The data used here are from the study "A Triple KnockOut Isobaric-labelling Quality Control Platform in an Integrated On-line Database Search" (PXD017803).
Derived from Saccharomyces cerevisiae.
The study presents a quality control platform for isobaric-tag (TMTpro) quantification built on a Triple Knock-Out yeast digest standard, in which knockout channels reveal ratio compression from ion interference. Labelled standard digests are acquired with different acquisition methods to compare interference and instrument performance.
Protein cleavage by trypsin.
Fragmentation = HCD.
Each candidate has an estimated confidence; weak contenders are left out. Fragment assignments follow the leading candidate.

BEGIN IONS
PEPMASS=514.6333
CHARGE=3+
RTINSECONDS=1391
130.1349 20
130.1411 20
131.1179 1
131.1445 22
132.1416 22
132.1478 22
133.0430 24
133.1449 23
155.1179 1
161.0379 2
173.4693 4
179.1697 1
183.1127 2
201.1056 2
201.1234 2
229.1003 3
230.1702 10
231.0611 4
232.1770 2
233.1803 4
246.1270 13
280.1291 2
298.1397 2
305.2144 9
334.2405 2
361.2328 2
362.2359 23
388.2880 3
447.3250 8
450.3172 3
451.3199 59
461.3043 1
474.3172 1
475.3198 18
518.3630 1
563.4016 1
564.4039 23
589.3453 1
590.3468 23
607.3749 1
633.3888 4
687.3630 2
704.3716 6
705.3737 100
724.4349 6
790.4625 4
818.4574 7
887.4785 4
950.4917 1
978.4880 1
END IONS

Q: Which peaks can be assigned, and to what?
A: 451.32 is y1, 564.40 is y2, 724.43 is y3, 362.24 is b1, 475.32 is b2, 590.35 is b3, 705.37 is b4, 818.46 is b5, 978.49 is b6, 687.36 is b4-18, 334.24 is a1, 447.33 is a2, 790.46 is a5, 950.49 is a6, 231.06 is internal DD, 133.04 is imm C(cam), 305.21 is tag ion

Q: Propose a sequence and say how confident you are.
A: (+304.21)-GIDDLC(+57.02)LK(+304.21)
Assignment confidence: 0.99